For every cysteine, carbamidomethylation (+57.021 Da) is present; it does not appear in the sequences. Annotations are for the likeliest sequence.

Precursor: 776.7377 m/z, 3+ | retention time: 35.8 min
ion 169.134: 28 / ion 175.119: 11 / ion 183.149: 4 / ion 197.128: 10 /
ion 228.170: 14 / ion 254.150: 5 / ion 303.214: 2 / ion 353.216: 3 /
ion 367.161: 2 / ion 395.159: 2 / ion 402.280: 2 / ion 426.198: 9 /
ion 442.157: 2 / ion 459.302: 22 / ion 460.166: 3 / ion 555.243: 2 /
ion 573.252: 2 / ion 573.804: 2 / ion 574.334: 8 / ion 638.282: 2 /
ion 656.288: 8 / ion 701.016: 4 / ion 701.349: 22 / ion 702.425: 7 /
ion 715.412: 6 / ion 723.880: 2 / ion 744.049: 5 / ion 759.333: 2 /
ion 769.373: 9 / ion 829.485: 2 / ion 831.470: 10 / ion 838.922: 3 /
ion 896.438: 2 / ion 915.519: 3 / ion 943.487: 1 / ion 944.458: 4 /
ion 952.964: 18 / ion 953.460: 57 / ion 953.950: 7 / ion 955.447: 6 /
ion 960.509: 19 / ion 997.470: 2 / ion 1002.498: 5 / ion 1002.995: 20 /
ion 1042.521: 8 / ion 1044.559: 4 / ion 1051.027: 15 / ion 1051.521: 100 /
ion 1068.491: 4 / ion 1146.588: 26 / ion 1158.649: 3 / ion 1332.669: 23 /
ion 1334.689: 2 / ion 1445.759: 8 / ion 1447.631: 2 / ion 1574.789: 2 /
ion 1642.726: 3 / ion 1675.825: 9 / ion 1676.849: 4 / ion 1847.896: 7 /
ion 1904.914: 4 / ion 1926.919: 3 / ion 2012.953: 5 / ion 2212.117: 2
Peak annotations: 175.119 [y1 +R], 303.214 [y2 +K], 402.280 [y3 +V], 459.302 [y4 +G], 574.334 [y5 +D], 702.425 [y6 +K], 831.470 [y7 +E], 960.509 [y8 +E], 1146.588 [y9 +W], 573.804 [y9²⁺], 1332.669 [y10 +W], 1445.759 [y11 +I], 1574.789 [y12 +E], 1675.825 [y13 +T], 1847.896 [y15 +GD], 1904.914 [y16 +G], 952.964 [y16²⁺], 1002.498 [y17²⁺ +V], 1051.027 [y18²⁺ +P], 701.016 [y18³⁺], 228.170 [b2 +VK], 1926.919 [b17], 943.487 [y8-NH3], 944.458 [y16-NH3²⁺], 1042.521 [y18-NH3²⁺], 2212.117 [y19-NH3], 955.447 [b17-NH3²⁺], 254.150 [internal-PVG], 426.198 [internal-PVGGD]
Best candidate: VKPVGGDTEIWWEEKDGVKR
Chance of being right: 0.99
Modified residues: none
Formula: C105H162N28O32
Calculated mass: 2327.1910 Da
Explained intensity: 43%
Bond coverage: 17 of 19
Measured neutral mass: 2327.191 Da

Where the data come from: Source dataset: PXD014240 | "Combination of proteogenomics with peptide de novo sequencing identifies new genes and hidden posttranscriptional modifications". The sample originates from Sordaria macrospora. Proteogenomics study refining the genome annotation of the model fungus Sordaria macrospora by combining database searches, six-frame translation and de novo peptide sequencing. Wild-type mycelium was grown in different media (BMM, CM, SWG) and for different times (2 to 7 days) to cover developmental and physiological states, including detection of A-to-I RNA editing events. The enzyme used for digestion was trypsin.